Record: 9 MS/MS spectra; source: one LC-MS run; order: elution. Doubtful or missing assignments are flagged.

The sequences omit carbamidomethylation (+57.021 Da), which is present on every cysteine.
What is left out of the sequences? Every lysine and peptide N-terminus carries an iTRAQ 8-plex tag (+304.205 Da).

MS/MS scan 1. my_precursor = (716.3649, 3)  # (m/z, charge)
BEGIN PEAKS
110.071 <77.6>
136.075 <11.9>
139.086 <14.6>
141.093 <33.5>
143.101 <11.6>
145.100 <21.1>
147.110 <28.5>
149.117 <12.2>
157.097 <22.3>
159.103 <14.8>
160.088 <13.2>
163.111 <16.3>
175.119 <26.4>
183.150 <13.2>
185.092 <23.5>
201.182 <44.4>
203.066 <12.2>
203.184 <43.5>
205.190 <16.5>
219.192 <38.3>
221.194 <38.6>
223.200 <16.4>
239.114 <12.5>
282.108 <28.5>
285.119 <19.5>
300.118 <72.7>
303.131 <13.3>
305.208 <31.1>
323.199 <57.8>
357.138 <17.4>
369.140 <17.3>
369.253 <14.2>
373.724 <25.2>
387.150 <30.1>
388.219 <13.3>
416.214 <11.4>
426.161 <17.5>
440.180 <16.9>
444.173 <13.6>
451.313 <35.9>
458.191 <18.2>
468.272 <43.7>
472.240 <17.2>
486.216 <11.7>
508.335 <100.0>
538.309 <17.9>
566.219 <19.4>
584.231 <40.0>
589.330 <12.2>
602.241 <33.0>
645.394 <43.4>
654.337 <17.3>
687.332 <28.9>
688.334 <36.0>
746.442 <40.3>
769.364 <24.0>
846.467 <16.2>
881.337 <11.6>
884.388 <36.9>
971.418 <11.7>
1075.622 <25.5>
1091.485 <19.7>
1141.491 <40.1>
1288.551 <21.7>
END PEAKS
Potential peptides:
- YGEDDSTS[Dehydrated]FITHGK, fairly high
Molecular formula: C81[13C]14H143N23[15N]2O31
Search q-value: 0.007
Matched peaks:
mz,ion
451.313,y1
508.335,y2
645.394,y3
323.199,y3^2
746.442,y4
373.724,y4^2
1075.622,y7
538.309,y7^2
468.272,b1
654.337,b3
769.364,b4
884.388,b5
971.418,b6
1141.491,b8
1288.551,b9
110.071,imm H
136.075,imm Y
305.208,intact tag

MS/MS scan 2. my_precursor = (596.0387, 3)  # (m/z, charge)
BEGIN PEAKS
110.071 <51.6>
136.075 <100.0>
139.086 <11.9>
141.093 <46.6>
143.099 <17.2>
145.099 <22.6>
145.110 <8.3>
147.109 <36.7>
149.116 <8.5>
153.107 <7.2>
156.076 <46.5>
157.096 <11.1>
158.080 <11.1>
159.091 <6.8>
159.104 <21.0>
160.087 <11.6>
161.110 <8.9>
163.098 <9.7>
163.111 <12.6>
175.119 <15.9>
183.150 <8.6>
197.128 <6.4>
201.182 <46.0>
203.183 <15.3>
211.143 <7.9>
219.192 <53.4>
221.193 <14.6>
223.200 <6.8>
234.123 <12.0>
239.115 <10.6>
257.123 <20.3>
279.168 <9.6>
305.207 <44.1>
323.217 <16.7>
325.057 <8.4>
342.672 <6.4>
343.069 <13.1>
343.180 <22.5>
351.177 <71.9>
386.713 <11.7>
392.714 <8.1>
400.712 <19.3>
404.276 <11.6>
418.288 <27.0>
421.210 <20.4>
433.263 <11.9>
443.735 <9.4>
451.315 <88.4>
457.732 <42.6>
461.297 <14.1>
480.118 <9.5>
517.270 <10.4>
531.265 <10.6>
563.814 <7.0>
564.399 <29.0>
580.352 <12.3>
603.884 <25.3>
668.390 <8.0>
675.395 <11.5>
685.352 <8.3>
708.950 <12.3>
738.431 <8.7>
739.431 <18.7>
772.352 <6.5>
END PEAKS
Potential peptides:
- GVVDVKPLITH, medium
Matched peaks:
mz,ion
156.076,y1
257.123,y2
461.297,b2
675.395,b4
603.884,b6^2
708.950,b8^2
239.115,y2-H2O
110.071,imm H

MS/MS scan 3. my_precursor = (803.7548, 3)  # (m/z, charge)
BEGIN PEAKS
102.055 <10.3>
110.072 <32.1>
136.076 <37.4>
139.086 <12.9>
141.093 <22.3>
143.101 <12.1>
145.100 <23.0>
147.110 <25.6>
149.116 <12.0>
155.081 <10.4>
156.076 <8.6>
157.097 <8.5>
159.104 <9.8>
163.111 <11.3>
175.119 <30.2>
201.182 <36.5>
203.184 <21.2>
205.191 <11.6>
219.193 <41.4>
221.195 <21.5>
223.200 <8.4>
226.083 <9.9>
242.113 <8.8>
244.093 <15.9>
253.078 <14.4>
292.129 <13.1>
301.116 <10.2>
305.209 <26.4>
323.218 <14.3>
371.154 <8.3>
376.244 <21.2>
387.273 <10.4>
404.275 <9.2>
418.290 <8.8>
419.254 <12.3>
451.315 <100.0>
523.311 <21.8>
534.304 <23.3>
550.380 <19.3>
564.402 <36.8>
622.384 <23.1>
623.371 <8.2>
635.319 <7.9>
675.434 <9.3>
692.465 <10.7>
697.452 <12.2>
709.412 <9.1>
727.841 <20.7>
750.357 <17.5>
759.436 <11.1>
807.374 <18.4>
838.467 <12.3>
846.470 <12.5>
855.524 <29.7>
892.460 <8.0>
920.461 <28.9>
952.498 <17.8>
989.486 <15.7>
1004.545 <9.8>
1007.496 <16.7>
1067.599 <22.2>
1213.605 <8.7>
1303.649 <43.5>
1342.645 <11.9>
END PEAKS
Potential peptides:
- NSEDGLSFGNEVYQIK via the M+1 peak, fairly high
Molecular formula: C92[13C]14H166N26[15N]2O35
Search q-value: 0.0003
Matched peaks:
mz,ion
451.315,y1
564.402,y2
692.465,y3
855.524,y4
419.254,b1
635.319,b3
750.357,b4
807.374,b5
920.461,b6
1007.496,b7
675.434,y3-NH3
989.486,b7-H2O
892.460,a6
292.129,internal SFG
301.116,internal GNE
102.055,imm E
136.076,imm Y

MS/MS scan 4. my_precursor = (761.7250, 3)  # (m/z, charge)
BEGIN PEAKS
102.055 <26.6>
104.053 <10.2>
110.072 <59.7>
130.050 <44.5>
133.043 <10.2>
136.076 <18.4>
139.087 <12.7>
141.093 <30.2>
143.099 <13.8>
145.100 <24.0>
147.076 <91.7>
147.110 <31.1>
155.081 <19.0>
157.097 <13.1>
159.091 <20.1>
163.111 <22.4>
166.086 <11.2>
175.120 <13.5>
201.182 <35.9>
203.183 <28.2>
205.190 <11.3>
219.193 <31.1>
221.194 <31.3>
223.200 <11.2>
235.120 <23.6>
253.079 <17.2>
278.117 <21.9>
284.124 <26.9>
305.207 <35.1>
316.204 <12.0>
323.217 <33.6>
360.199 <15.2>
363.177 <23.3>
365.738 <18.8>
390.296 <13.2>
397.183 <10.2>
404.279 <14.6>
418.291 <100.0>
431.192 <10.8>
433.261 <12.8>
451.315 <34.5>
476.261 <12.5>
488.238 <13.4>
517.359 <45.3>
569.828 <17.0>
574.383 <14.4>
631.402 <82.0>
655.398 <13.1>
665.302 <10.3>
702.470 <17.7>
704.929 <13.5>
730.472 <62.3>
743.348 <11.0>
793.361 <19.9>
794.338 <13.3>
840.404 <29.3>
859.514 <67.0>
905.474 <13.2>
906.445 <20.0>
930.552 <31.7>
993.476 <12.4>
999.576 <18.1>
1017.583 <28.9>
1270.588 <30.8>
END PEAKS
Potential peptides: unassigned

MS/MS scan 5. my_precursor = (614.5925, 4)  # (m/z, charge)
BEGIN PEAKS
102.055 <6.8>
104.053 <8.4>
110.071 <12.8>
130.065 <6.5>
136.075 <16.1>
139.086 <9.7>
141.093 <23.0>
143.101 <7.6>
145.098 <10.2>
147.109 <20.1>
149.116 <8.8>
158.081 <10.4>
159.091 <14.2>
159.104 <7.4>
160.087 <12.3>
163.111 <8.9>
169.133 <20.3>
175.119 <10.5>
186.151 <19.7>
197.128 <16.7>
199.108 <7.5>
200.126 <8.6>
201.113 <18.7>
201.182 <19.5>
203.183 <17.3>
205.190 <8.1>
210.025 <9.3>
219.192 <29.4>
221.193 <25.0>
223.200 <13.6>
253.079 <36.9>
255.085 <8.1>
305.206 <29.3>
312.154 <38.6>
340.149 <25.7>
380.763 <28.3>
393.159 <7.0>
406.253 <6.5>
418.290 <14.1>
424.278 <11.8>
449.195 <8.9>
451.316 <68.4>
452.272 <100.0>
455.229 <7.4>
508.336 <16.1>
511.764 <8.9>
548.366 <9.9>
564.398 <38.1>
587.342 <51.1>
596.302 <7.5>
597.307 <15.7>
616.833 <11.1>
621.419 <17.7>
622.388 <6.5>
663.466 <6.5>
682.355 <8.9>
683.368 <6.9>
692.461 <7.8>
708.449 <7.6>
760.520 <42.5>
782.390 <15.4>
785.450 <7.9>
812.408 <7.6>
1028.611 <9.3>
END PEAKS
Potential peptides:
- SHEGGHLPIMAEIAGSLK, fairly high
Molecular formula: C94[13C]14H179N29[15N]2O31S
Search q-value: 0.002
Matched peaks:
mz,ion
451.316,y1
564.398,y2
708.449,y4
455.229,b6^2
511.764,b7^2
616.833,b9^2
682.355,b10^2
782.390,b12^2
102.055,imm E
104.053,imm M
110.071,imm H

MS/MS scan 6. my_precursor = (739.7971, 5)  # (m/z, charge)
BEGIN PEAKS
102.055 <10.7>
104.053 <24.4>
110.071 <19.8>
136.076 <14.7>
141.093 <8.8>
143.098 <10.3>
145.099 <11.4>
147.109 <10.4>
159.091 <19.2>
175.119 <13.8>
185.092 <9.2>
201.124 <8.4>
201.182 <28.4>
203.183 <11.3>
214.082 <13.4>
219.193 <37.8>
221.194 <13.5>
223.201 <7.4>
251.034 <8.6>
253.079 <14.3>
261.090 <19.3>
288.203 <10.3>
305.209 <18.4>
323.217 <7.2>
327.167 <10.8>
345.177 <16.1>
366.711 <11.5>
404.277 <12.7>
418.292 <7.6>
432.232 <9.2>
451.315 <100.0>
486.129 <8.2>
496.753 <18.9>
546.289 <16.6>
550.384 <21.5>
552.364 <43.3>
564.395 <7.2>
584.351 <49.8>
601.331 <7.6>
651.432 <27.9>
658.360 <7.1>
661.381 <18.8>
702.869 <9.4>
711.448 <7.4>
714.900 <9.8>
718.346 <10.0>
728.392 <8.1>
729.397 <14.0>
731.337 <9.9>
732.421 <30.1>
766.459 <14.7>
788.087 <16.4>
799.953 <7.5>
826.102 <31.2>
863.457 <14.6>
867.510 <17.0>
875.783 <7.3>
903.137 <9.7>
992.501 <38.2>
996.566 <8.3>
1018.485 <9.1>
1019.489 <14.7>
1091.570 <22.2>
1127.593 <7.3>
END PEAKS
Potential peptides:
- KSDFDNLIGIHPTDAENFTTMSVTK via the M+1 peak, medium
- KSDFDNLIGIHPTDAEN[Deamidated]FTTMSVTK, very low
Either deamidation, or the instrument picked a heavier isotope.
Matched peaks, taking the likeliest candidate:
mz,ion
451.315,y1
552.364,y2
651.432,y3
601.331,b5^2
658.360,b6^2
714.900,b7^2
799.953,b9^2
788.087,b16^3
826.102,b17^3
102.055,imm E
104.053,imm M
110.071,imm H

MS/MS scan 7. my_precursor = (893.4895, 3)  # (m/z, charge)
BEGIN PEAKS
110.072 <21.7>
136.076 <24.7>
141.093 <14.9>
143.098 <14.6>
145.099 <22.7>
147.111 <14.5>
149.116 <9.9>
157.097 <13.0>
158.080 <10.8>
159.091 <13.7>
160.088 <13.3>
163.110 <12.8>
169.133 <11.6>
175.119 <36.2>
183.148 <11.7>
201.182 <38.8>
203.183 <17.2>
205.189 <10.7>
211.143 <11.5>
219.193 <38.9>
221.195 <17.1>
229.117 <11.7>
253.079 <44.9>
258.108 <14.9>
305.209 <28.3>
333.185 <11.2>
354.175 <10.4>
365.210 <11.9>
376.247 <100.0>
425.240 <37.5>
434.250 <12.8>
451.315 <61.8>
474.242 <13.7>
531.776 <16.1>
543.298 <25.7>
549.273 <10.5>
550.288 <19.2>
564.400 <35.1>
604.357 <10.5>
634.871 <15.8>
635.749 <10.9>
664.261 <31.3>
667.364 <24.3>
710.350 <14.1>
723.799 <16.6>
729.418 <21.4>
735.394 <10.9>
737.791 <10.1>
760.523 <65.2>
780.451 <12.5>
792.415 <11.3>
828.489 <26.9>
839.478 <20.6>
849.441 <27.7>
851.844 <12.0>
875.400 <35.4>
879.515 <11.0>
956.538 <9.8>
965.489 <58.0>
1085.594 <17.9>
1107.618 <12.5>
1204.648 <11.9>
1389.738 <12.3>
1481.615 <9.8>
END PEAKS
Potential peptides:
- APQQVQEFLEN[Deamidated]DVDPVLK, medium
- APQQVQEFLENDVDPVLK via the M+1 peak, very low
Either deamidation, or the instrument picked a heavier isotope.
Matched peaks, taking the likeliest candidate:
mz,ion
451.315,y1
564.400,y2
760.523,y4
667.364,y9^2
376.247,b1
729.418,b4
828.489,b5
956.538,b6
1085.594,b7
354.175,internal PQQ
425.240,internal DPVL
710.350,internal PQQVQE

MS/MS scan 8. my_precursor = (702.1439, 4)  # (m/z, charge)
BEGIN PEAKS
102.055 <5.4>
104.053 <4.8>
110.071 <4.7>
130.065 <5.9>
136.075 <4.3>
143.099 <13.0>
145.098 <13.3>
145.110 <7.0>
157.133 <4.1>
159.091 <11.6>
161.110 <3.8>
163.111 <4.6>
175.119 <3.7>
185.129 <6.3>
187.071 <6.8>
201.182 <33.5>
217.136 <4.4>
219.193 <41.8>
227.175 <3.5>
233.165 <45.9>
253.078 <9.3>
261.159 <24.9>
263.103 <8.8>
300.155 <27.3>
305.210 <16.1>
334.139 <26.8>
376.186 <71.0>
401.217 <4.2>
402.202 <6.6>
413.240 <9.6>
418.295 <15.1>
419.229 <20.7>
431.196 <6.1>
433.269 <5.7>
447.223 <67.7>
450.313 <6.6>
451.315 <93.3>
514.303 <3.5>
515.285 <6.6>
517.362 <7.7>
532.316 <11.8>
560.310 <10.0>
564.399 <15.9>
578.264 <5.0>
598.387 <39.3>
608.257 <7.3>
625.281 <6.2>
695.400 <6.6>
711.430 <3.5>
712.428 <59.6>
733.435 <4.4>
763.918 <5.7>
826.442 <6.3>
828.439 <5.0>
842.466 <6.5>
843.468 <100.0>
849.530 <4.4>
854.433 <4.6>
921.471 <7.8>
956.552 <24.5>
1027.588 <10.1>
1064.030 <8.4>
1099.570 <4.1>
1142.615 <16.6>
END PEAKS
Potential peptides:
- LVSEMDDKEEGIGDLLK via the M+2 peak, high
Molecular formula: C101[13C]21H207N28[15N]3O40S
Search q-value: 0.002
Matched peaks:
mz,ion
451.315,y1
564.399,y2
849.530,y5
418.295,b1
517.362,b2
733.435,b4
763.918,b8^2
828.439,b9^2
921.471,b11^2
1064.030,b14^2
102.055,imm E
104.053,imm M
305.210,intact tag

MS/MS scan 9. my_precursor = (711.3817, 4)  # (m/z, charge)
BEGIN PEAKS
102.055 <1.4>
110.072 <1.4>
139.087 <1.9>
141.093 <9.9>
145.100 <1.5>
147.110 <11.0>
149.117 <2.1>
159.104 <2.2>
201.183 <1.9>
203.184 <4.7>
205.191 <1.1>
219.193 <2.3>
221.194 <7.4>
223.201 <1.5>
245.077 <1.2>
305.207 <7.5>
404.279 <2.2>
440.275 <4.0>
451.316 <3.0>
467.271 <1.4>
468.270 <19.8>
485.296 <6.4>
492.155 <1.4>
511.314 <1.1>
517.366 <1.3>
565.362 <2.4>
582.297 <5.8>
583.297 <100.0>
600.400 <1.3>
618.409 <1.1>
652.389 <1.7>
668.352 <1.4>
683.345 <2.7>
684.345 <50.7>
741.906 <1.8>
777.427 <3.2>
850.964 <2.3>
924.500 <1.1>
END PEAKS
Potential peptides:
- VITVEGEALEHAFFVDESNK, fairly high
Molecular formula: C114[13C]14H200N30[15N]2O40
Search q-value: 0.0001
Matched peaks:
mz,ion
451.316,y1
565.362,y2
652.389,y3
404.279,b1
517.366,b2
618.409,b3
741.906,b11^2
777.427,b12^2
850.964,b13^2
924.500,b14^2
600.400,b3-H2O
102.055,imm E
110.072,imm H

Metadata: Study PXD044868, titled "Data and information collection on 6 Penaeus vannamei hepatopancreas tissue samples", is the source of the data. The sample material stems from Penaeus vannamei. Conditions of this sample: material: hepatopancreas; treatment: white spot syndrome virus infection; time: 12 h post infection. Digestion: trypsin. The peptides were measured on Q Exactive HF.